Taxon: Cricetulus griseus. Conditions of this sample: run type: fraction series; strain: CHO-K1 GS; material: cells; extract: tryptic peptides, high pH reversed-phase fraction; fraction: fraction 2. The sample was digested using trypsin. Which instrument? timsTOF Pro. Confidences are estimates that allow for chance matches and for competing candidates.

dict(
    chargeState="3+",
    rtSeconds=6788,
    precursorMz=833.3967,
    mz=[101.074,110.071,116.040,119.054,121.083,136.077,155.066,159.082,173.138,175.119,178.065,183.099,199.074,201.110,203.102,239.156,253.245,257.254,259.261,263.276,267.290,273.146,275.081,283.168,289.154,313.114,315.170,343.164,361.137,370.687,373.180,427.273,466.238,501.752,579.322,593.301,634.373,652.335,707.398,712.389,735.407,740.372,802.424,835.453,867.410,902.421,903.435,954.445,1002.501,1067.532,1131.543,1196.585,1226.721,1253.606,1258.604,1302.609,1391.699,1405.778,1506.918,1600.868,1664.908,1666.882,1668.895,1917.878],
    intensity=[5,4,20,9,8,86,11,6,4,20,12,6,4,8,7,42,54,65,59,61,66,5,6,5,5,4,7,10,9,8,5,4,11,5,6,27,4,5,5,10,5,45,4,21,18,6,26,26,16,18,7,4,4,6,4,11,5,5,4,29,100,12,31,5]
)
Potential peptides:
- (+304.21)-C(+57.02)QFYVENGELSC(+57.02)QLYQR - 99%
Molecular formula: C102[13C]7H165N27[15N]2O34S2 | Mass error: -0.3 ppm | Matched intensity: 29% | Bonds covered: 13 of 16 | Measured neutral mass: 2497.168 Da | Cleavage: one end was not made by the enzyme | Stretches of unproven order: C1-Q2, C12-Q13, Y15-Q16
Matched peaks: imm Y (136.077) | y1 (175.119) | y3 (466.238) | y4 (579.322) | b2 (593.301) | b3 (740.372) | y6 (867.410) | b4 (903.435) | y7 (954.445) | b5 (1002.501) | y8 (1067.532) | b6 (1131.543) | y9 (1196.585) | y10 (1253.606) | b8 (1302.609)